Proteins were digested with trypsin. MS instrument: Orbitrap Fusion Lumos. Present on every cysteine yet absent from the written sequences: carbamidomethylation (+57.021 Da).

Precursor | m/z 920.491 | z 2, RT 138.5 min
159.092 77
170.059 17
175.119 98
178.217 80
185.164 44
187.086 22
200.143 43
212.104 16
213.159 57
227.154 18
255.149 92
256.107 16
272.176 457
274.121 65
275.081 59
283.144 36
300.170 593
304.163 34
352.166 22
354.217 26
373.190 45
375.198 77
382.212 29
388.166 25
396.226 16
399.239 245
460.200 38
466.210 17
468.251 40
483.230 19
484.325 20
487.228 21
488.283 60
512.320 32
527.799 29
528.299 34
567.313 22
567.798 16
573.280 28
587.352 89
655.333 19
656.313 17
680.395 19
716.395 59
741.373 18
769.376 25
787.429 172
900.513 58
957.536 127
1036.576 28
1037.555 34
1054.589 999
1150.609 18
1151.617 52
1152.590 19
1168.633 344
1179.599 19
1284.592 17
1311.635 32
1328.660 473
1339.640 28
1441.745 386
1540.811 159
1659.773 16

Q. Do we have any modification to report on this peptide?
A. Nope.

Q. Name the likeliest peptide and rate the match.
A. WLVLCNPGLAEVIAER 99%

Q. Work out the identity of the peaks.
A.
| m/z | ion |
|---|---|
| 175.12 | y1 |
| 304.16 | y2 |
| 375.20 | y3 |
| 488.28 | y4 |
| 587.35 | y5 |
| 716.40 | y6 |
| 787.43 | y7 |
| 900.51 | y8 |
| 957.54 | y9 |
| 1054.59 | y10 |
| 527.80 | y10 2+ |
| 1168.63 | y11 |
| 1328.66 | y12 |
| 1441.75 | y13 |
| 1540.81 | y14 |
| 300.17 | b2 |
| 399.24 | b3 |
| 512.32 | b4 |
| 1036.58 | y10-H2O |
| 1037.56 | y10-NH3 |
| 1311.64 | y12-NH3 |
| 769.38 | b6-NH3 |
| 272.18 | a2 |
| 484.33 | a4 |
| 185.16 | int(LV-CO) |
| 212.10 | int(NP) |
| 213.16 | int(LV) |
| 274.12 | int(LC) |
| 275.08 | int(CN) |
| 373.19 | int(VLC) |
| 388.17 | int(LCN) |
| 567.31 | int(PGLAEV) |
| 159.09 | imm(W) |
| 528.30 | y10 2+ M+1 |

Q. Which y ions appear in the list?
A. y1, y2, y3, y4, y5, y6, y7, y8, y9, y10, y11, y12, y13 and y14.

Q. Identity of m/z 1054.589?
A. The ion y10 accounts for m/z 1054.589: the last 10 residues (PGLAEVIAER), charge 1+.

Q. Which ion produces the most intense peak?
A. That's y10 at m/z 1054.589, in other words the last 10 residues (PGLAEVIAER), charge 1+.